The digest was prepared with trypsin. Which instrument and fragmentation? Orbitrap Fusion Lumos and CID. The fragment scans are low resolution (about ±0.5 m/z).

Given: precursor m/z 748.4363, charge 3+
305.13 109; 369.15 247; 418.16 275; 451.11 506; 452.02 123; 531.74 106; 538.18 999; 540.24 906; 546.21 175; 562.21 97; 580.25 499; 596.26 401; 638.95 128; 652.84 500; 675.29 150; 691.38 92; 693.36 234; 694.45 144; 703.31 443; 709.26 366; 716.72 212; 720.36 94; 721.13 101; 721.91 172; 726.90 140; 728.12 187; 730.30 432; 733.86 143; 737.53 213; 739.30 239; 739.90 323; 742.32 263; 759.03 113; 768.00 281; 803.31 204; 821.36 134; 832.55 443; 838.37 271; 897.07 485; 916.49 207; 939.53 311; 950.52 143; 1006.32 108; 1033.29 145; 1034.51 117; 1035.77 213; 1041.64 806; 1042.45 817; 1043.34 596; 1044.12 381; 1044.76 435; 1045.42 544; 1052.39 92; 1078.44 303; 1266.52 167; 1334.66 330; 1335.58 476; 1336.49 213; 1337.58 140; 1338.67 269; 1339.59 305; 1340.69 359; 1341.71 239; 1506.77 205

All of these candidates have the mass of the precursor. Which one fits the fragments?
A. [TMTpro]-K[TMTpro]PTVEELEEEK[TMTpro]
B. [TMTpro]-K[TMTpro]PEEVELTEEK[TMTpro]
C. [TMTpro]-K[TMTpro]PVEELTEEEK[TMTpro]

[TMTpro]-K[TMTpro]PVEELTEEEK[TMTpro], option C.

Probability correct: 99%
Marked peaks: 451.11: y1+; 652.84: b6++; 580.25: y2+; 897.07: b10++; 703.31: b7++; 832.55: b9++; 596.26: b5++; 709.26: y3+; 939.53: y5+; 768.00: b8++; 418.16: b2++; 838.37: y4+; 742.32: prec-H2O+++; 369.15: b1++; 737.53: b1+; 916.49: b3-NH3+; 1506.77: y10+; 821.36: y4-NH3+; 452.02: y1+ isotope; 759.03: b8-H2O++; 531.74: b4++; 562.21: y2-H2O+; 691.38: y3-H2O+; 1052.39: y6+